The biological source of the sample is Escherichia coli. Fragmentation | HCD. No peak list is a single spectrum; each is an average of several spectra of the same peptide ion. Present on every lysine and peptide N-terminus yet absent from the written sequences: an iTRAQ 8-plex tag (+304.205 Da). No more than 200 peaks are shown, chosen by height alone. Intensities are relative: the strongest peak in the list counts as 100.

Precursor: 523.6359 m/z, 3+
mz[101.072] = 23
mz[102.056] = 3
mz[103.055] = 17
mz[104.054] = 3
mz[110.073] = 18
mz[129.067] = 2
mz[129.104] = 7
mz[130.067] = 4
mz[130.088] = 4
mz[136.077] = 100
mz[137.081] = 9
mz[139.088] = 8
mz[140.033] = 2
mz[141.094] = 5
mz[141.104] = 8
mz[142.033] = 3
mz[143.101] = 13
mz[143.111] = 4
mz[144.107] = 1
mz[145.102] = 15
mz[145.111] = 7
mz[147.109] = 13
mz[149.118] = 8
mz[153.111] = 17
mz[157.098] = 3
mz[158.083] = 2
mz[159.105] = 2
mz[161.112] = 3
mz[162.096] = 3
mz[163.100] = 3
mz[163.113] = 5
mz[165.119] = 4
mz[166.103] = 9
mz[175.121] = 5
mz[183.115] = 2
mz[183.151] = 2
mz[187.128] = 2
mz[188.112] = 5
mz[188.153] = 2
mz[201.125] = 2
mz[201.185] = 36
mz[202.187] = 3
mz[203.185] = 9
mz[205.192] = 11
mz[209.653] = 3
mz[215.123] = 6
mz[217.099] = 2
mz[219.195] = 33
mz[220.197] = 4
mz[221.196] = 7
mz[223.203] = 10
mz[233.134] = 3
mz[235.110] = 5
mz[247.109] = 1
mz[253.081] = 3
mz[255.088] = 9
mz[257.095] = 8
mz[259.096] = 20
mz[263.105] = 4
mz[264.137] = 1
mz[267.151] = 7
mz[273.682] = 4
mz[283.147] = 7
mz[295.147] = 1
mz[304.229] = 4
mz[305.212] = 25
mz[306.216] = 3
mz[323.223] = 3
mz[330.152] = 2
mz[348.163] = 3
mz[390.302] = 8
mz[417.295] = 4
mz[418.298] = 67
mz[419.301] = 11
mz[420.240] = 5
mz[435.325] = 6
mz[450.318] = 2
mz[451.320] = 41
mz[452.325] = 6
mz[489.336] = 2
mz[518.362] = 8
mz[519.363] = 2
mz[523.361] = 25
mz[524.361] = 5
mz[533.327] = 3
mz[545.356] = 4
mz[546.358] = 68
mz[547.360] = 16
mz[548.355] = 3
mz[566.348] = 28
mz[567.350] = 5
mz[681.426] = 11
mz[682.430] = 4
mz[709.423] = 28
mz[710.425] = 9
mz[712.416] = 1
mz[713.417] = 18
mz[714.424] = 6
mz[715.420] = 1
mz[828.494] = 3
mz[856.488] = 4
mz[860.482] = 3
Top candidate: LQYFFDK - 99%
Modified residues: only the fixed ones
Molecular formula: C62[13C]14H113N15[15N]2O18
Monoisotopic mass: 1567.8860 Da
Explained intensity: 53%
Backbone bonds with an ion: 6 of 6
Annotated peaks: 451.320 is y1 | 566.348 is y2 | 713.417 is y3 | 860.482 is y4 | 418.298 is b1 | 546.358 is b2 | 709.423 is b3 | 856.488 is b4 | 390.302 is a1 | 518.362 is a2 | 681.426 is a3 | 828.494 is a4 | 235.110 is int(FD-CO) | 263.105 is int(FD) | 267.151 is int(FF-CO) | 295.147 is int(FF) | 101.072 is imm Q | 136.077 is imm Y | 305.212 is intact tag | 137.081 is imm Y isotope | 306.216 is intact tag isotope | 419.301 is b1 isotope | 452.325 is y1 isotope | 519.363 is a2 isotope | 547.360 is b2 isotope | 548.355 is b2 2nd isotope | 567.350 is y2 isotope | 682.430 is a3 isotope | 710.425 is b3 isotope | 714.424 is y3 isotope | 715.420 is y3 2nd isotope